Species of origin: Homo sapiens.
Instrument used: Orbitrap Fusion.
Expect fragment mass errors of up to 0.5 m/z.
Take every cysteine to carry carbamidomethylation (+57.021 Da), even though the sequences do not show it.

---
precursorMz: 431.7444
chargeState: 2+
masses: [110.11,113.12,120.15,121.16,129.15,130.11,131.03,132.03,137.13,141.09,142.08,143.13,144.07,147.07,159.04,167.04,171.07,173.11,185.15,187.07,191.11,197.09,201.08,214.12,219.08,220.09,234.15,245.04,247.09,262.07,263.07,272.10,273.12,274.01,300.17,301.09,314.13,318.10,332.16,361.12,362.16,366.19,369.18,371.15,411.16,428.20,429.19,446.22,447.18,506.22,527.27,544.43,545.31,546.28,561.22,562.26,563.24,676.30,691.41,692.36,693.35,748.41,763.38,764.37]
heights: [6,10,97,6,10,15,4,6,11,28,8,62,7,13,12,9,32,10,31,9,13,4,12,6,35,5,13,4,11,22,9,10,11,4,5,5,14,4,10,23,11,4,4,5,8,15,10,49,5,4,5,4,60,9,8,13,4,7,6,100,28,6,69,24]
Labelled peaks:
m/z 185.15: y1
m/z 332.16: y2
m/z 446.22: y3
m/z 545.31: y4
m/z 273.12: y4++
m/z 692.36: y5
m/z 763.38: y6
m/z 171.07: b2
m/z 318.10: b3
m/z 167.04: y1-H2O
m/z 314.13: y2-H2O
m/z 428.20: y3-H2O
m/z 527.27: y4-H2O
m/z 300.17: b3-H2O
m/z 301.09: b3-NH3
m/z 143.13: a2
m/z 120.15: imm(F)
m/z 447.18: y3 M+1
m/z 546.28: y4 M+1
m/z 693.35: y5 M+1
m/z 764.37: y6 M+1
Best hit: VAFVNFR[Label:13C(6)15N(4)] (confident)
Calculated monoisotopic mass: 861.4736 Da
Precursor mass error: +0.7 ppm
Intensity explained: 60%
Protein match: RNA-binding protein 15 (RBM15, Q96T37)
Position in protein: 217-223